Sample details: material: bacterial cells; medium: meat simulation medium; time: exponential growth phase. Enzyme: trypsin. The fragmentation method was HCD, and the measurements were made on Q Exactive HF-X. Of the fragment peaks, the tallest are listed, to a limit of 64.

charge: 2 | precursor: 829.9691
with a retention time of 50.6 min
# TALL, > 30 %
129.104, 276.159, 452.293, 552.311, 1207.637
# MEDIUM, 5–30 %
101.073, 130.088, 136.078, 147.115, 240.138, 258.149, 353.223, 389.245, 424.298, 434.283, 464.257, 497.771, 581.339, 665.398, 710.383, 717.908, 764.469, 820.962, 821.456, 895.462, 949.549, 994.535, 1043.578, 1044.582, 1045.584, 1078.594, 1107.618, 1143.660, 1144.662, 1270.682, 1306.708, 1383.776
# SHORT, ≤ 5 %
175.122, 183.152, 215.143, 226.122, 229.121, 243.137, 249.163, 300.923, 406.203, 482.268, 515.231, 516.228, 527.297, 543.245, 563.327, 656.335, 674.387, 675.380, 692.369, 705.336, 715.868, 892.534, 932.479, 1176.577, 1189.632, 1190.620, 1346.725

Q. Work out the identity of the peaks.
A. [(101.07, "imm. Q"), (129.10, "y1-H2O"), (130.09, "y1-NH3"), (136.08, "imm. Y"), (147.12, "y1"), (215.14, "int. IE-CO"), (229.12, "int. VE"), (243.14, "int. IE"), (258.15, "y2-H2O"), (276.16, "y2"), (353.22, "b3"), (389.25, "y3"), (406.20, "int. YIE"), (424.30, "a4"), (434.28, "b4-H2O"), (452.29, "b4"), (497.77, "b9++"), (552.31, "y4"), (563.33, "b5-H2O"), (581.34, "b5"), (665.40, "y5"), (692.37, "b6-H2O"), (710.38, "b6"), (717.91, "y12++"), (764.47, "y6"), (820.96, "precursor-H2O++"), (821.46, "precursor-NH3++"), (892.53, "y7"), (895.46, "b8"), (949.55, "y8"), (994.54, "b9"), (1078.59, "y9"), (1107.62, "b10"), (1189.63, "y10-H2O"), (1190.62, "y10-NH3"), (1207.64, "y10"), (1270.68, "b11"), (1306.71, "y11"), (1383.78, "b12")]

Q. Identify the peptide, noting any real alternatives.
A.
* [-17.0265]-QLKVEEGQVIYIEK | 0.99

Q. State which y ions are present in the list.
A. y1, y2, y3, y4, y5, y6, y7, y8, y9, y10, y11 and y12.